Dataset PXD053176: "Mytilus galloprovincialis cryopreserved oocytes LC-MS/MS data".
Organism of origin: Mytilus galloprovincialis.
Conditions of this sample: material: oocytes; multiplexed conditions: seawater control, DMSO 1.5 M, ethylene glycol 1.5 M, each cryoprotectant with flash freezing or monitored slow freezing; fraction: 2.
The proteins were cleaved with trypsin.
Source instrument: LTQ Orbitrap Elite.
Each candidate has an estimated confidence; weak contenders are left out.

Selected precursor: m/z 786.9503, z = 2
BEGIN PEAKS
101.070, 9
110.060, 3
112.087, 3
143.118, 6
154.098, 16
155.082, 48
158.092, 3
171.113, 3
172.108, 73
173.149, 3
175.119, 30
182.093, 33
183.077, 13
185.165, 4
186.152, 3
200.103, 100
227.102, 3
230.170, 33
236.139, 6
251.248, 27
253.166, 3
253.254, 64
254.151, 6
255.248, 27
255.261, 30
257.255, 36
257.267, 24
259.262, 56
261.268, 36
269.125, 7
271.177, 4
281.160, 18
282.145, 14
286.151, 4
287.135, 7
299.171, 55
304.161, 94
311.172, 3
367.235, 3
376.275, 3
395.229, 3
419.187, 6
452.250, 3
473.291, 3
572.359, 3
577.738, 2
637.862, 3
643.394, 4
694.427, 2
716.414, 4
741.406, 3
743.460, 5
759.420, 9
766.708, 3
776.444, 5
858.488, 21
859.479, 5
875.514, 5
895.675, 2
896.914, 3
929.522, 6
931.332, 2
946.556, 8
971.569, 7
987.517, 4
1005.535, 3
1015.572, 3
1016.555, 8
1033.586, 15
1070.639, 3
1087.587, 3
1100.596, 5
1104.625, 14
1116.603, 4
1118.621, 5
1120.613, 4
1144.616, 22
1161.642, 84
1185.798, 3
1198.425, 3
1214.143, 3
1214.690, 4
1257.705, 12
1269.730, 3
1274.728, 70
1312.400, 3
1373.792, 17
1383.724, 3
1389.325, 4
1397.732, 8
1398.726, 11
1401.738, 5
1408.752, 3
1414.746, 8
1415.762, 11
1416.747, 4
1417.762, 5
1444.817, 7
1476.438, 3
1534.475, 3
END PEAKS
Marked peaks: 175.119 -> y1+; 304.161 -> y2+; 419.187 -> y3+; 776.444 -> y4+; 875.514 -> y5+; 946.556 -> y6+; 1033.586 -> y7+; 1104.625 -> y8+; 1161.642 -> y9+; 1274.728 -> y10+; 637.862 -> y10++; 1373.792 -> y11+; 1444.817 -> y12+; 200.103 -> b2+; 299.171 -> b3+; 1269.730 -> b11+; 158.092 -> y1-NH3+; 286.151 -> y2-H2O+; 287.135 -> y2-NH3+; 759.420 -> y4-NH3+; 858.488 -> y5-NH3+; 929.522 -> y6-NH3+; 1015.572 -> y7-H2O+; 1016.555 -> y7-NH3+; 1087.587 -> y8-NH3+; 1144.616 -> y9-NH3+; 1257.705 -> y10-NH3+; 182.093 -> b2-H2O+; 183.077 -> b2-NH3+; 281.160 -> b3-H2O+; 282.145 -> b3-NH3+; 395.229 -> b4-NH3+; 452.250 -> b5-NH3+; 101.070 -> a1+; 172.108 -> a2+; 271.177 -> a3+; 143.118 -> internal AV-CO; 171.113 -> internal AV; 473.291 -> internal K(+229.16)D; 572.359 -> internal VK(+229.16)D; 643.394 -> internal AVK(+229.16)D; 112.087 -> Imm-R-NH3; 230.170 -> intact tag
Candidate sequences:
1. QAVLGASAVK(+229.16)DER [near certain, 99%]
Modifications: a TMT 6/10/11-plex tag on K10
Chemical formula: C64[13C]4H118N19[15N]O22
Theoretical neutral mass: 1571.8834 Da
Precursor error: +1.7 ppm
Explained intensity: 60%
Protein match: Nucleophosmin 1 (MGAL_10B087379, A0A8B6CK33)
Residues: 50-62
Taxon: Mytilus galloprovincialis